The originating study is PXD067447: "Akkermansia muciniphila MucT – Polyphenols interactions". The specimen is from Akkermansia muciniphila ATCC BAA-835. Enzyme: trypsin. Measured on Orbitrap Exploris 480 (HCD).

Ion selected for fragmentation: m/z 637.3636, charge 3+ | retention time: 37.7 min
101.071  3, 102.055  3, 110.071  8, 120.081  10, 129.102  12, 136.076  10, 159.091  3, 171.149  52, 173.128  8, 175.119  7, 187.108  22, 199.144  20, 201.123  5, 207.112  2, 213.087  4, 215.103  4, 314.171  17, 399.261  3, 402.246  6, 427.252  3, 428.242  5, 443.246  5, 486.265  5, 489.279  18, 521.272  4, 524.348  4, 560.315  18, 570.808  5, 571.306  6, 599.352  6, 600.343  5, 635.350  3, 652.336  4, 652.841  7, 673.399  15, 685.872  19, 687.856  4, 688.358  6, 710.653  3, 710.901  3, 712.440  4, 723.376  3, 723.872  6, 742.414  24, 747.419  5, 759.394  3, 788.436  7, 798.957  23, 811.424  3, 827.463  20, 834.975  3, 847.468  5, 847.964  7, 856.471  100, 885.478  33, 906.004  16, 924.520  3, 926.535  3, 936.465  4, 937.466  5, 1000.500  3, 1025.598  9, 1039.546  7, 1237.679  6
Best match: VVDLLTRIDPDLASGVAR - 0.99
Molecular formula: C83H144N24O27
Theoretical neutral mass: 1909.0633 Da
Share of listed intensity explained: 69%
Bond coverage: 13 of 17
Protein match: Catalase (Amuc_2070, B2UPA8)
Species: Akkermansia muciniphila
Neutral mass: 1909.069 Da
Assigned peaks: {"a2": 171.149, "y1": 175.119, "int. VD-CO": 187.108, "b2": 199.144, "int. DP": 213.087, "int. VD": 215.103, "b3": 314.171, "a4": 399.261, "y4": 402.246, "b4": 427.252, "y9(2+)": 443.246, "int. TRID": 486.265, "y5": 489.279, "y6": 560.315, "y12(2+)": 635.350, "y7": 673.399, "y13(2+)": 685.872, "y14(2+)": 742.414, "y15(2+)": 798.957, "y16-H2O(2+)": 847.468, "y16-NH3(2+)": 847.964, "y16(2+)": 856.471, "y9": 885.478, "y17(2+)": 906.004, "y10": 1000.500, "b9": 1025.598, "b11": 1237.679}